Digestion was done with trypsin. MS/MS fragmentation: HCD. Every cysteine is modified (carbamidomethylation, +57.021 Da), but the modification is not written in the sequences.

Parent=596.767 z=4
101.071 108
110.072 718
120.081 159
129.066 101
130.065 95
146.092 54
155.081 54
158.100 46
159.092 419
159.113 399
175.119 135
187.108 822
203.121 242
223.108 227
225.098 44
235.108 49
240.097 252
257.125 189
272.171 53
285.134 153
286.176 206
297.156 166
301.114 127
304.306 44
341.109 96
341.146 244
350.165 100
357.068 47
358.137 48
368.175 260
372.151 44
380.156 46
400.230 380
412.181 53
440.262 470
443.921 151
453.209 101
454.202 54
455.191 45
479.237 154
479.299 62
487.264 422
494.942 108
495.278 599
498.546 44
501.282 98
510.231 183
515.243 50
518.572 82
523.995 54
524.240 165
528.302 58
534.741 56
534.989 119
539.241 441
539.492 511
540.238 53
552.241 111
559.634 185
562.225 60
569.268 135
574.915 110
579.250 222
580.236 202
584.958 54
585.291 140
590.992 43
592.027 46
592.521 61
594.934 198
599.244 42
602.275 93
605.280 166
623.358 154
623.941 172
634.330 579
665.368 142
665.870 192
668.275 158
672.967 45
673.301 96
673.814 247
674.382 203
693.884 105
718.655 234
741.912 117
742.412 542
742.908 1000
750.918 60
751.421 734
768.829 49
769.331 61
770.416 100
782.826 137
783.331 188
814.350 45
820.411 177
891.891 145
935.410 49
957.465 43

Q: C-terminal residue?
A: That is arginine (R).

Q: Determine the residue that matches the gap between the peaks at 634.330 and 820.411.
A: The step is 186.081; tryptophan (W) has residue mass 186.079 and matches it.

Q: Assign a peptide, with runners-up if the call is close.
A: MVHFSPDSHHHDHWFSPGAR (0.99)

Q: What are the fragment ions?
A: imm. H (110.072), imm. F (120.081), imm. W (159.092), y1 (175.119), a2 (203.121), b6²⁺ (350.165), b3 (368.175), y4 (400.230), internal HHH (412.181), y8²⁺ (479.237), y5 (487.264), b4 (515.243), y13³⁺ (524.240), y18⁴⁺ (539.241), y18⁴⁺ iso1 (539.492), b10-H2O²⁺ (579.250), y15³⁺ (594.934), b5 (602.275), y10²⁺ (605.280), y16³⁺ (623.941), y6 (634.330), y17³⁺ (672.967), y17³⁺ iso1 (673.301), y11²⁺ (673.814), y18³⁺ (718.655), b13²⁺ (782.826), b13²⁺ iso1 (783.331), b7 (814.350), y7 (820.411), y15²⁺ (891.891), y16²⁺ (935.410), y8 (957.465)